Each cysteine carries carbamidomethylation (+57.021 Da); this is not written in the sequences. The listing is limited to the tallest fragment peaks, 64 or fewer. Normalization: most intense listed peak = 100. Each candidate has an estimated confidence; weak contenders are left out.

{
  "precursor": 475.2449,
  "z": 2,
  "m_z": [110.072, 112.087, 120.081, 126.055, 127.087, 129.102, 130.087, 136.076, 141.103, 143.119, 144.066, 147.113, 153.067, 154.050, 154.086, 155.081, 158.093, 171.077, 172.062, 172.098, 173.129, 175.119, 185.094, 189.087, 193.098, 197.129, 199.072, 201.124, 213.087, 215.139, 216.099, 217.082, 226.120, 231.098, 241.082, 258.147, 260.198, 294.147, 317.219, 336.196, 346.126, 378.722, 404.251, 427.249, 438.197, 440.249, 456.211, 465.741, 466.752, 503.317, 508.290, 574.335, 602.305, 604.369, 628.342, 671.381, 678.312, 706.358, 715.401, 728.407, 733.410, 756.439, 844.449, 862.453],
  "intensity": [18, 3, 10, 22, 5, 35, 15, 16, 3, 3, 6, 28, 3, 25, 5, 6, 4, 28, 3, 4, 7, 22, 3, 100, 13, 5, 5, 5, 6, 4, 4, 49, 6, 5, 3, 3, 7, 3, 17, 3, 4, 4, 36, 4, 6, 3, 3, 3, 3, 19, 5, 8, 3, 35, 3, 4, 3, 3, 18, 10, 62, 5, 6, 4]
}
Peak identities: y1 147.113; y2 260.198; y3 317.219; y4 404.251; y5 503.317; y6 604.369; y7 733.410; y8 862.453; b2 217.082; b3 346.126; y1-H2O 129.102; y1-NH3 130.087; y7-H2O 715.401; y8-H2O 844.449; b2-H2O 199.072; a2 189.087; int. TV-CO 173.129; int. TV 201.124; int. ET-H2O 213.087; int. ET 231.098; int. SGL 258.147
ID: SEETVSGLK (0.99)
Theoretical neutral mass: 948.4764 Da | Precursor error: -1.2 ppm | Explained intensity: 61% | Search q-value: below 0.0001 | Species: Homo sapiens | Observed mass: 948.475 Da | Order not shown by the fragments: none

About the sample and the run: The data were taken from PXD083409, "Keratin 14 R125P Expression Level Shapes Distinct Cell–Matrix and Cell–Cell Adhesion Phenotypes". Species: Homo sapiens. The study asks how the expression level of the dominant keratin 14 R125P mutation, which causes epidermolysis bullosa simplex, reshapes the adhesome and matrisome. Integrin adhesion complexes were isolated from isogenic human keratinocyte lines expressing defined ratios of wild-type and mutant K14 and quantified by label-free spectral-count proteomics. Experimental condition: material: integrin adhesion complexes from keratinocytes; time: 72 h culture; extract: DTBP-crosslinked integrin adhesion complex isolation, in-gel trypsin digestion. Digestion of the proteins employed trypsin. Tandem mass spectra were obtained on Q Exactive HF.